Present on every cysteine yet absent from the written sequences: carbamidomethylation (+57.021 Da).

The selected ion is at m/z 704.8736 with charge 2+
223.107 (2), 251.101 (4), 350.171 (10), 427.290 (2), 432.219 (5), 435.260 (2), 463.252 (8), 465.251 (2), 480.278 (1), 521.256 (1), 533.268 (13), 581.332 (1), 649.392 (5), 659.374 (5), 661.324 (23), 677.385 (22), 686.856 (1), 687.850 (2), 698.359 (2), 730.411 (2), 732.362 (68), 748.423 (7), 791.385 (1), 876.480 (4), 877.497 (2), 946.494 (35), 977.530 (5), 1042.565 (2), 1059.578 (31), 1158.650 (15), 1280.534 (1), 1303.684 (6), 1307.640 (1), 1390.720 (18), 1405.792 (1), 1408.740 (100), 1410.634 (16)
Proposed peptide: SYVLK[hydroxyisobutyryl]AQTEGAR 90%
Theoretical neutral mass: 1407.7358 Da
Precursor error: -2.2 ppm
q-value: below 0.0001
Order taken from the database: S1-Y2, E9-R12
Identified fragments: 223.11 [a2], 251.10 [b2], 350.17 [b3], 427.29 [int VLK[hydroxyisobutyryl]], 432.22 [y4], 435.26 [a4], 463.25 [b4], 533.27 [y5], 649.39 [a5], 659.37 [b5-H2O], 661.32 [y6], 677.39 [b5], 730.41 [b6-H2O], 732.36 [y7], 748.42 [b6], 876.48 [b7], 946.49 [y8], 977.53 [b8], 1059.58 [y9], 1158.65 [y10], 1408.74 [precursor]

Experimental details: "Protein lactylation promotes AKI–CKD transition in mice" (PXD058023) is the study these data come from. Biological source: Mus musculus. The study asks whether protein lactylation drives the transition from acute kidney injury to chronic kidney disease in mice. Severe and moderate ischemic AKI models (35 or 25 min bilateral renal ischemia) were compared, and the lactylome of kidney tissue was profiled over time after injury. Conditions of this sample: material: kidney. Proteins were subjected to digestion with trypsin. The experiment used timsTOF Pro as its mass spectrometer. Where isotope peaks gave a fragment's charge, it was converted to its singly charged m/z.